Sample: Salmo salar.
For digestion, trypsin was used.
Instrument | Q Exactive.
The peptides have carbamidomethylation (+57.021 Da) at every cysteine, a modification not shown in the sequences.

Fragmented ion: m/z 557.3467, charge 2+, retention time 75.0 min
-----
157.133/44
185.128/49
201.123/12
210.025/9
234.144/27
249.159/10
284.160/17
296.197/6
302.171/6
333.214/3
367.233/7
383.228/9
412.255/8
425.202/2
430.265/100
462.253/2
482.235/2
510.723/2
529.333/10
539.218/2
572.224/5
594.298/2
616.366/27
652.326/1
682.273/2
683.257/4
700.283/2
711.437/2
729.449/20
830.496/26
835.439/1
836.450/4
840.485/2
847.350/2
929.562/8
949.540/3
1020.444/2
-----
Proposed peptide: ALVTLSVPVSK 0.99
Modifications: none; Molecular formula: C51H92N12O15; Matched intensity: 87%; Cleavages seen: 8 of 10
Identified fragments: a2 = 157.133; b2 = 185.128; internal VT = 201.123; y2 = 234.144; internal SVP = 284.160; internal VPV = 296.197; internal TLS = 302.171; y3 = 333.214; b4-H2O = 367.233; internal SVPV = 383.228; y4-H2O = 412.255; y4 = 430.265; y5 = 529.333; y6 = 616.366; y7-H2O = 711.437; y7 = 729.449; y8 = 830.496; y9 = 929.562